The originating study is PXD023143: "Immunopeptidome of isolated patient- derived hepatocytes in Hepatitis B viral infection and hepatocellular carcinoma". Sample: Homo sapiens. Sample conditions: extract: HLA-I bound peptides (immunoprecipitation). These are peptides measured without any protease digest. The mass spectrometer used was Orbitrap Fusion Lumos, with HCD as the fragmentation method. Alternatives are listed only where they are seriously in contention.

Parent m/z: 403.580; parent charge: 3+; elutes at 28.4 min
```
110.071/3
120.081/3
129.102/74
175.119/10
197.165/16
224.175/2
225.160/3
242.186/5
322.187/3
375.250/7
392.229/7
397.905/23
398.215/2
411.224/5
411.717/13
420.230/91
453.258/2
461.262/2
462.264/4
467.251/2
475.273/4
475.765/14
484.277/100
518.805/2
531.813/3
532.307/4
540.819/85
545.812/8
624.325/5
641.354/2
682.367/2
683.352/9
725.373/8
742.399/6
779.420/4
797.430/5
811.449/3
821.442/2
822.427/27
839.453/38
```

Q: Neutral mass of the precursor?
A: M = (m/z − 1.00728) × 3 = 1207.718 Da.

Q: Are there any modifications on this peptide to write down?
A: Nope.

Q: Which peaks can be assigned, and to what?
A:
* 175.119 = y_1
* 322.187 = y_2
* 641.354 = y_4
* 742.399 = y_5
* 839.453 = y_6
* 420.230 = y_6^2
* 484.277 = y_7^2
* 540.819 = y_8^2
* 242.186 = b_2
* 461.262 = y_3-NH3
* 624.325 = y_4-NH3
* 725.373 = y_5-NH3
* 821.442 = y_6-H2O
* 822.427 = y_6-NH3
* 411.224 = y_6-H2O^2
* 411.717 = y_6-NH3^2
* 475.273 = y_7-H2O^2
* 475.765 = y_7-NH3^2
* 531.813 = y_8-H2O^2
* 532.307 = y_8-NH3^2
* 224.175 = b_2-H2O
* 225.160 = b_2-NH3
* 397.905 = p-NH3^3
* 120.081 = Imm-F

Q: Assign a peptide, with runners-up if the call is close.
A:
* KIKPTYRFR (very high)

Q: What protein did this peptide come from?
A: Glucose-6-phosphatase catalytic subunit 1 (G6PC1, P35575), residues 141 to 149.

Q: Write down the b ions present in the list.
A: b2.